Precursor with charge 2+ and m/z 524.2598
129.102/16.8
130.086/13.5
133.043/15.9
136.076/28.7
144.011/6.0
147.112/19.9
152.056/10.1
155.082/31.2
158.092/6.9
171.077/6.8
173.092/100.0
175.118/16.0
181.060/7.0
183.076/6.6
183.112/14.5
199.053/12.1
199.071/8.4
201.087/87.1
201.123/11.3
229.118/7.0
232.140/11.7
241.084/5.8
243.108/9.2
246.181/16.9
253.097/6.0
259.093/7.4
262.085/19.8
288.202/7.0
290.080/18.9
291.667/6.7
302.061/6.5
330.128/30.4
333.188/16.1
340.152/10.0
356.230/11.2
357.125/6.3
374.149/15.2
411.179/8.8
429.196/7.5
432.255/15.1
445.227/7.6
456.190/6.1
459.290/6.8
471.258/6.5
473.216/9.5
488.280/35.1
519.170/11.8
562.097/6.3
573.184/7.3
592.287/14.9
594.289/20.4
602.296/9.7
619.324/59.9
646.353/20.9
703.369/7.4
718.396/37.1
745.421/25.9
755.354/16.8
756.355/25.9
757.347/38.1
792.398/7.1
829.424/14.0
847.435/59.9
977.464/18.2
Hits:
* AEEVMNQVK | 0.99
Modifications: none
Molecular formula: C43H74N12O16S
Error: -1.5 ppm
Share of listed intensity explained: 53%
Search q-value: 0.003
Peptide ends: one end was not made by the enzyme
Order taken from the database: A1-E2, N6-Q7
Marked peaks: 147.112 is y1; 246.181 is y2; 488.280 is y4; 619.324 is y5; 718.396 is y6; 847.435 is y7; 201.087 is b2; 330.128 is b3; 429.196 is b4; 129.102 is y1-H2O; 130.086 is y1-NH3; 356.230 is y3-H2O; 471.258 is y4-NH3; 602.296 is y5-NH3; 829.424 is y7-H2O; 183.076 is b2-H2O; 173.092 is a2; 201.123 is int EV-CO; 229.118 is int EV; 241.084 is int EE-H2O; 243.108 is int NQ; 259.093 is int EE; 374.149 is int MNQ; 473.216 is int VMNQ

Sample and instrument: Digestion protease: trypsin. Data were collected with HCD fragmentation on Q Exactive HF.